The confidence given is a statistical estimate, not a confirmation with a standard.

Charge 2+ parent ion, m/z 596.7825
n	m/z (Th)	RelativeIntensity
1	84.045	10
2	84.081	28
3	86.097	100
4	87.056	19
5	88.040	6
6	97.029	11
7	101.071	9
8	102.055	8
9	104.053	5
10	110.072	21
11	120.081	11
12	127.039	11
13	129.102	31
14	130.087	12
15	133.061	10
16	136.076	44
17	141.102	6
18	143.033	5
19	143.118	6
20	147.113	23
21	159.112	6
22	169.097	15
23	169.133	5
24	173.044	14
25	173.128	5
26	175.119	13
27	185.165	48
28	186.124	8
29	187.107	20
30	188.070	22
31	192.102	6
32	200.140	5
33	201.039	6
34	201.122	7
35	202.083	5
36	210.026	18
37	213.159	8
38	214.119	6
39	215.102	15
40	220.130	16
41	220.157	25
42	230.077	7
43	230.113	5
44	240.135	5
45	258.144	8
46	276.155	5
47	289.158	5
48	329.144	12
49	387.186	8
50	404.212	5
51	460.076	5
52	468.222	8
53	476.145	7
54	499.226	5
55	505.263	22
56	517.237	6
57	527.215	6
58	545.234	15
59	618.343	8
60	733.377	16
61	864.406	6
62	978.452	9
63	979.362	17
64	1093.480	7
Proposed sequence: VDNMDITQEK
ID confidence: 99%
Chemical formula: C48H81N13O20S
Calculated monoisotopic mass: 1191.5442 Da
Mass error: +5.3 ppm
Intensity explained: 47%
Backbone bonds with an ion: 9 of 9
Neutral mass: 1191.550 Da
Ion assignments: 84.045 [imm. E-H2O], 84.081 [imm. K-NH3], 86.097 [imm. L/I], 87.056 [imm. N], 88.040 [imm. D], 101.071 [imm. Q], 102.055 [imm. E], 104.053 [imm. M], 129.102 [y1-H2O], 130.087 [y1-NH3], 147.113 [y1], 187.107 [a2], 215.102 [b2], 258.144 [y2-H2O], 276.155 [y2], 329.144 [b3], 387.186 [y3-NH3], 404.212 [y3], 476.145 [int. DNMD], 505.263 [y4], 618.343 [y5], 733.377 [y6], 864.406 [y7], 978.452 [y8], 1093.480 [y9]

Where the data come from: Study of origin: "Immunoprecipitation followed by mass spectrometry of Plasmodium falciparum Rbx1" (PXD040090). Sample: Plasmodium falciparum 3D7. Conditions of this sample: treatment: Myc-Trap immunoprecipitation; extract: anti-Myc immunoprecipitate eluate. Protein digestion was performed with trypsin. Acquisition details: instrument Q Exactive HF, fragmentation HCD.